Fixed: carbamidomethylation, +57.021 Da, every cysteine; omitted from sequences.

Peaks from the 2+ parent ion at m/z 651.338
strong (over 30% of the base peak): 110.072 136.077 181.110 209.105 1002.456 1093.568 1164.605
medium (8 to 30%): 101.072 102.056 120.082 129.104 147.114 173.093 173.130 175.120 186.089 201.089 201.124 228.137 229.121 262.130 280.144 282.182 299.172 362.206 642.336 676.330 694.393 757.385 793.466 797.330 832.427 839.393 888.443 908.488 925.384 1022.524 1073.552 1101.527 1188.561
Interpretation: HAANDVSFATIR (0.99)
Modifications: none; Theoretical neutral mass: 1300.6524 Da; Share of listed intensity explained: 59%; Protein's organism: Homo sapiens; Measured neutral mass: 1300.661 Da
Explained peaks:
- immonium H, 110.072
- immonium F, 120.082
- int(AT), 173.093
- y1+, 175.120
- a2+, 181.110
- int(AN), 186.089
- b2+, 209.105
- b3-H2O+, 262.130
- b3+, 280.144
- precursor-H2O++, 642.336
- y6+, 694.393
- y7+, 793.466
- y8+, 908.488
- y9+, 1022.524
- y10+, 1093.568
- y11+, 1164.605

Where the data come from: Taxon: Homo sapiens. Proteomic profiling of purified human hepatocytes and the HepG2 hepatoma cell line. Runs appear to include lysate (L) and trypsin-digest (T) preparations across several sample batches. Fragmentation method: HCD.